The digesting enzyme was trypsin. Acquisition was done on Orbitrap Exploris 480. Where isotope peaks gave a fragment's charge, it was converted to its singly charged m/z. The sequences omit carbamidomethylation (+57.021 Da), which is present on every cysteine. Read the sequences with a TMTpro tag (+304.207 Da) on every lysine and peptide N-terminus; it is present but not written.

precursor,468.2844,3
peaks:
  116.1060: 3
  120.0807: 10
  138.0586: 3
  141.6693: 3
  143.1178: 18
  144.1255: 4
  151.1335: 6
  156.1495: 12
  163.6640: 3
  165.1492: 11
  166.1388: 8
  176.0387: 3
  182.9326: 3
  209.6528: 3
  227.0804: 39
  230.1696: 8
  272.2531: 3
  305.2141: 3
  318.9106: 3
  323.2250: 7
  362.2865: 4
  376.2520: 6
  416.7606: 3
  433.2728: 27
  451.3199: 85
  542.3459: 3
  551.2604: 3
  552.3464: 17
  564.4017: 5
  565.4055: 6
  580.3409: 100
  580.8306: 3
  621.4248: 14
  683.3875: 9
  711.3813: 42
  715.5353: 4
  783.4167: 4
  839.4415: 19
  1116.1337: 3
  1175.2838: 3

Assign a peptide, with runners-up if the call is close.
1. AGFMAGLK (confident)

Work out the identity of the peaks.
580.34 (b3); 451.32 (y1); 711.38 (b4); 433.27 (b2); 839.44 (b6); 552.35 (a3); 621.42 (y3); 120.08 (Imm-F); 683.39 (a4); 376.25 (b1); 564.40 (y2); 305.21 (intact tag)

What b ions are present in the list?
b1, b2, b3, b4 and b6.

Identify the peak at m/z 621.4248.
The peak at m/z 621.4248 comes from y3, that is, the last 3 residues (GLK), charge 1+.